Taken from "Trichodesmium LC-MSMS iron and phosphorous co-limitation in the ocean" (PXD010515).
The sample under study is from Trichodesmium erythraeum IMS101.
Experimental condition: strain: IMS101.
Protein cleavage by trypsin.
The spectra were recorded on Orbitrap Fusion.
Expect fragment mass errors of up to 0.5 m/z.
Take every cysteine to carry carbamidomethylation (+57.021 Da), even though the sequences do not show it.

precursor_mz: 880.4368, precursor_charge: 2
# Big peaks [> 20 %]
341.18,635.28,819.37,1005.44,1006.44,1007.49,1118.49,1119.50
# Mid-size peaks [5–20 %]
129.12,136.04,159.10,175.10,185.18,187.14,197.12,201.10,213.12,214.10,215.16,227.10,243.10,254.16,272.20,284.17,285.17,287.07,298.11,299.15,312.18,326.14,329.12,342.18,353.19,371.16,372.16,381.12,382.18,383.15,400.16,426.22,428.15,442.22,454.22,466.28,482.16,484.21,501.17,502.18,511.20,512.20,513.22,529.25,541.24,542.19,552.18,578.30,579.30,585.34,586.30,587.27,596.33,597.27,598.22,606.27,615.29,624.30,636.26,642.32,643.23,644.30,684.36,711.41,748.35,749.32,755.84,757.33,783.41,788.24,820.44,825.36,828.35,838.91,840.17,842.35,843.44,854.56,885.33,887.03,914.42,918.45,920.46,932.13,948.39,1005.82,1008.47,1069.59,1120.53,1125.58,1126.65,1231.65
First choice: IEDGNLIGEALGSAGGMR
Est. probability: 0.99
Mods: none
Chemical formula: C72H122N22O27S
Explained intensity: 31%
Protein: UTP--glucose-1-phosphate uridylyltransferase (cugP, Q116R9)
Protein positions: 82-99
Precursor neutral mass: 1758.859 Da
Residues whose order the peaks leave open: I1-E2, D3-N5, S13-M17
Peaks accounted for:
175.10 → y1
215.16 → a2
243.10 → b2
501.17 → a5
511.20 → b5-18
512.20 → b5-17
529.25 → b5
578.30 → y6
624.30 → b6-18
635.28 → y7
636.26 → y7 iso1
642.32 → b6
643.23 → b6 iso1
748.35 → y8
819.37 → y9
820.44 → y9 iso1
948.39 → y10
1005.44 → y11
1118.49 → y12
1125.58 → b11
1126.65 → b11 iso1
1231.65 → y13